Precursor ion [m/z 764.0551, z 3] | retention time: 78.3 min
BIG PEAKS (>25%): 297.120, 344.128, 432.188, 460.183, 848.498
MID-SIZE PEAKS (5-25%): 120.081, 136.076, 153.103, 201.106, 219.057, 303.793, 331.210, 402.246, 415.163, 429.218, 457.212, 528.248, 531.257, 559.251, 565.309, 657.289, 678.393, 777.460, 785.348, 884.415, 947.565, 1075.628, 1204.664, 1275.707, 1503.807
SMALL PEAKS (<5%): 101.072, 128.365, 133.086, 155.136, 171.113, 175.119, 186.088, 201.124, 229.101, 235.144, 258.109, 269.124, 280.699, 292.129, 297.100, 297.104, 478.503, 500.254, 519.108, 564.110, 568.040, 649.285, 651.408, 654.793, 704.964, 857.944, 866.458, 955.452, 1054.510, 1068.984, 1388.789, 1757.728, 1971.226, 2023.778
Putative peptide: (-17.03)-QGQYVPMDIAEQVAVIYAGVR [0.99]
Modified residues: cyclisation to pyroglutamate on the N-terminus; Calculated monoisotopic mass: 2289.1464 Da; Cleavages seen: 16 of 20; Observed mass: 2289.143 Da; Order taken from the database: Q1-Q3, P6-M7, G19-V20
Assignments: 297.120 (b3), 460.183 (b4), 848.498 (y8), 432.188 (a4), 344.128 (PMD internal), 678.393 (y6), 947.565 (y9), 565.309 (y5), 777.460 (y7), 1275.707 (y12), 457.212 (PMDI internal), 1204.664 (y11), 136.076 (imm Y), 1075.628 (y10), 528.248 (PMDIA internal), 531.257 (a5), 201.106 (PM-CO internal), 559.251 (b5), 657.289 (PMDIAE internal), 402.246 (y4), 1503.807 (y14), 331.210 (y3), 101.072 (imm Q), 1388.789 (y13), 229.101 (PM internal), 175.119 (y1), 866.458 (y16²⁺), 186.088 (GQ internal), 857.944 (y16-NH3²⁺), 171.113 (VA internal), 269.124 (a3), 258.109 (EQ internal), 292.129 (QY internal)

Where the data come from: Sample source (organism): Actinia fragacea. Recorded for this sample: extract: SDT buffer protein extract, trypsin digest. Protein cleavage by trypsin. Setup: Q Exactive HF, HCD.